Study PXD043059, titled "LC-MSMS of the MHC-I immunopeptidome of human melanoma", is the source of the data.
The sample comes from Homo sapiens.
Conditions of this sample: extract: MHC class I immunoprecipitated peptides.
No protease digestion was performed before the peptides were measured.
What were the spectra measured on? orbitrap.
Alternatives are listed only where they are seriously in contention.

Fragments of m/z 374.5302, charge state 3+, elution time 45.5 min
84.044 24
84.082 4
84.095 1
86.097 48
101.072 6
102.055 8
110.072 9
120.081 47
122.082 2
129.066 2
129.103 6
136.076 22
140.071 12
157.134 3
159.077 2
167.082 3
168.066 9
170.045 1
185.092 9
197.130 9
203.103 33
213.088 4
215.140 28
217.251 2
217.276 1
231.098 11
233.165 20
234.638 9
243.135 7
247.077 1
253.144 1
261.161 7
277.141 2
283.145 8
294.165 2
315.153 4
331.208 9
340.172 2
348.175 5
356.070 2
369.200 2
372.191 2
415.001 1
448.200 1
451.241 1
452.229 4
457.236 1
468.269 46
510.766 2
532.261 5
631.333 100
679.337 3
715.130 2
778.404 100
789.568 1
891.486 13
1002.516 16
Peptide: TEIFYHRGV [near certain]
Elemental formula: C52H76N14O14
Calculated mass: 1120.5665 Da
Error: +2.0 ppm
Matched intensity: 83%
Cleavages seen: 6 of 8
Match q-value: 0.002
Source protein: Sideroflexin-4 (SFXN4, Q6P4A7)
Position in protein: 329-337
Taxon: Homo sapiens
Stretches of unproven order: R7-V9
Peak assignments: 778.40 (y6), 631.33 (y5), 86.10 (imm. L/I), 120.08 (imm. F), 468.27 (y4), 203.10 (a2), 215.14 (internal EI-CO), 84.04 (imm. E-H2O), 136.08 (imm. Y), 233.17 (internal IF-CO), 1002.52 (y8-H2O), 891.49 (y7), 231.10 (b2), 331.21 (y3), 234.64 (y4++), 110.07 (imm. H), 102.06 (imm. E), 243.14 (internal EI), 261.16 (internal IF), 213.09 (b2-H2O), 510.77 (y8++), 451.24 (y4-NH3), 457.24 (internal YHR), 448.20 (internal FYH)